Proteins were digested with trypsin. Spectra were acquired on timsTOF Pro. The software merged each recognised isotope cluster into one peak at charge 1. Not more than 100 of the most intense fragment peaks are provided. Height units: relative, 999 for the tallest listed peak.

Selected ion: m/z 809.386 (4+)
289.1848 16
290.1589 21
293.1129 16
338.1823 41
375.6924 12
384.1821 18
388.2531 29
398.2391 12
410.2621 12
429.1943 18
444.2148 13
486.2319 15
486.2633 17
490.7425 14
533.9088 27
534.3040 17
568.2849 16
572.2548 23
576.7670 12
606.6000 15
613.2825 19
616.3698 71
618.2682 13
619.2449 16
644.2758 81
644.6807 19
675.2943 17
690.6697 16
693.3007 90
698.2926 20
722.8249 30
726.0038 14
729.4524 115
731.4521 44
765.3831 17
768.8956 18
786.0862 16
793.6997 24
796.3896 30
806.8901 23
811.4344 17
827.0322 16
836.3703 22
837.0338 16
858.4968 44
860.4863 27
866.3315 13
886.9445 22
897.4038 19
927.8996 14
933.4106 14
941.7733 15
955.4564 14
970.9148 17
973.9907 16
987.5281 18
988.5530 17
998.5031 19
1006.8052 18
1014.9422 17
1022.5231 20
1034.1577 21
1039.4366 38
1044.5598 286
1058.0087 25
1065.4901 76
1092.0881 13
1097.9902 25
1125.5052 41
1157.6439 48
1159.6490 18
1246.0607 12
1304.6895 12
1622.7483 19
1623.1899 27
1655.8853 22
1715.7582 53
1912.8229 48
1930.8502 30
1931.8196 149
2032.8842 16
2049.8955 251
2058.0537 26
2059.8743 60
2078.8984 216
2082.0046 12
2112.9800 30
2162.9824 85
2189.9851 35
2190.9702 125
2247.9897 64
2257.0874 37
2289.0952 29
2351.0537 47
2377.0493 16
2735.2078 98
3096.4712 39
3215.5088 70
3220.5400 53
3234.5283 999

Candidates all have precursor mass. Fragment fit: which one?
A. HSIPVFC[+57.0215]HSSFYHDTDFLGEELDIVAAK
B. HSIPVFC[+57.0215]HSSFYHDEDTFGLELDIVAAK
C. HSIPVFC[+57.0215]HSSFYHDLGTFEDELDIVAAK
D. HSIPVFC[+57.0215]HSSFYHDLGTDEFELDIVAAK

Choice A (HSIPVFC[+57.0215]HSSFYHDTDFLGEELDIVAAK).

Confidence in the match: almost certain
Annotated peaks:
289.1848  y3
338.1823  b3
388.2531  y4
533.9088  b13+++
534.3040  b5
572.2548  b14+++
576.7670  b10++
616.3698  y6
644.2758  b16+++
693.3007  b17+++
722.8249  b12-H2O++
729.4524  y7
858.4968  y8
886.9445  y16++
987.5281  y9
1039.4366  b17++
1044.5598  y10
1065.4901  b9
1157.6439  y11
1304.6895  y12
1912.8229  b16-H2O
1930.8502  b16
2059.8743  b17-H2O
2162.9824  a18
2190.9702  b18
2247.9897  b19
2257.0874  y20
2377.0493  b20
3234.5283  parent